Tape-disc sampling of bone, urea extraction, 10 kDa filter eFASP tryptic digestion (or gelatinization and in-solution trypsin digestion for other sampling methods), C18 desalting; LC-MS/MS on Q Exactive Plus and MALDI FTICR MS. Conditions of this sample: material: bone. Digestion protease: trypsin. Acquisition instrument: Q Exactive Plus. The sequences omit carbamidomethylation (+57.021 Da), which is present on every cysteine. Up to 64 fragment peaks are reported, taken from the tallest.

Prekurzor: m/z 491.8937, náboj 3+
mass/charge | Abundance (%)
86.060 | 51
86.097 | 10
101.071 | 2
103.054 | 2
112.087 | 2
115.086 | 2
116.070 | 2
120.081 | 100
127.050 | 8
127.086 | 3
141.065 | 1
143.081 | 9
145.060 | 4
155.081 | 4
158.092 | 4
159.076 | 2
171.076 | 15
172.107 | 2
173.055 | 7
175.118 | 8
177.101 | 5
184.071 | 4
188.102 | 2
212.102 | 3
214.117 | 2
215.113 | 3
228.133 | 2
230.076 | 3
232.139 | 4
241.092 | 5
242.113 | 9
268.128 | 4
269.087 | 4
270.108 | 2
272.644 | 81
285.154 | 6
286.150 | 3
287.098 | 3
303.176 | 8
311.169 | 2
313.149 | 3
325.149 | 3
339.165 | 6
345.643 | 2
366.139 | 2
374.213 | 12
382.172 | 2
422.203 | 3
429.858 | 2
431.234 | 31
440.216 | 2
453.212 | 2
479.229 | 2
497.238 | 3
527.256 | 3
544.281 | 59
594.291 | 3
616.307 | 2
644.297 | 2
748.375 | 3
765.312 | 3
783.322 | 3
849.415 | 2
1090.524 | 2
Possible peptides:
1. GDGGPP[Oxidation]GATGFP[Oxidation]GAAGR: favoured, 65%
2. anything else: outside chance, 35%
Observed mass: 1472.659 Da
Ion assignments: imm R-NH3 = 112.087, int. AA-CO = 115.086, imm F = 120.081, int. GP-CO = 127.086, int. TG-H2O = 141.065, int. AA = 143.081, a2 = 145.060, int. GP = 155.081, y1-NH3 = 158.092, int. TG = 159.076, int. P[Oxidation]G = 171.076, b2 = 173.055, y1 = 175.118, int. GGP = 212.102, y2-NH3 = 215.113, b3 = 230.076, y2 = 232.139, int. P[Oxidation]GA = 242.113, int. GPP[Oxidation] = 268.128, b4-H2O = 269.087, y6^2+ = 272.644, y3-NH3 = 286.150, b4 = 287.098, y3 = 303.176, int. P[Oxidation]GAA = 313.149, int. GGPP[Oxidation] = 325.149, int. PP[Oxidation]GA = 339.165, b5-H2O = 366.139, y4 = 374.213, y5 = 431.234, int. PP[Oxidation]GAT = 440.216, y6-NH3 = 527.256, y6 = 544.281, y13^2+ = 594.291, y8 = 748.375, b10-H2O = 765.312, b10 = 783.322, y9 = 849.415, y12 = 1090.524